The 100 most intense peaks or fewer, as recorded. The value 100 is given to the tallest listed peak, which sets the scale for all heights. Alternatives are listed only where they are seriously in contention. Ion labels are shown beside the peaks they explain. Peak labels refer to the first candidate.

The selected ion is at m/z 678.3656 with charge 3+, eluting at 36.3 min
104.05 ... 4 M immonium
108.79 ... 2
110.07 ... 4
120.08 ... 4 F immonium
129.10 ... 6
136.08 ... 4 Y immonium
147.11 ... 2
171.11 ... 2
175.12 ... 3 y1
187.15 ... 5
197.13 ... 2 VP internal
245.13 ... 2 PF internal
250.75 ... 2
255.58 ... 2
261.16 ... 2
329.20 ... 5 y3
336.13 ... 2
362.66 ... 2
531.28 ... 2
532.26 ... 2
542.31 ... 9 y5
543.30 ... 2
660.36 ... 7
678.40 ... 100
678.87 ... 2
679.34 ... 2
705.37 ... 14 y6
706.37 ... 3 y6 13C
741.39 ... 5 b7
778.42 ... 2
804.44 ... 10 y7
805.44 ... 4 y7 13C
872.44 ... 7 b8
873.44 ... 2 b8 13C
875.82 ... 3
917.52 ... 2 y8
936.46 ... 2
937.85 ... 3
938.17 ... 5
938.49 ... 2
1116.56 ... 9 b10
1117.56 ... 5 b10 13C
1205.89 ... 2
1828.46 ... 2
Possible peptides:
1. AIADRVDMPFIVYNVPGR, 90%
Precursor error: +9.1 ppm; Share of listed intensity explained: 36%; Measured neutral mass: 2032.075 Da

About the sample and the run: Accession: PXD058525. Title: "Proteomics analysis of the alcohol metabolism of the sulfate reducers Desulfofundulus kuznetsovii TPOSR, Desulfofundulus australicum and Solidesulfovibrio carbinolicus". The sample: material: cells; genotype: wild type; treatment: electron donor: methanol; dose: 20 mM; medium: sulfate basal medium with cobalt and vitamin B12; time: mid-exponential phase. Peptides were produced with trypsin as the protease. Instrument used: Orbitrap Exploris 480. Fragmentation used: HCD.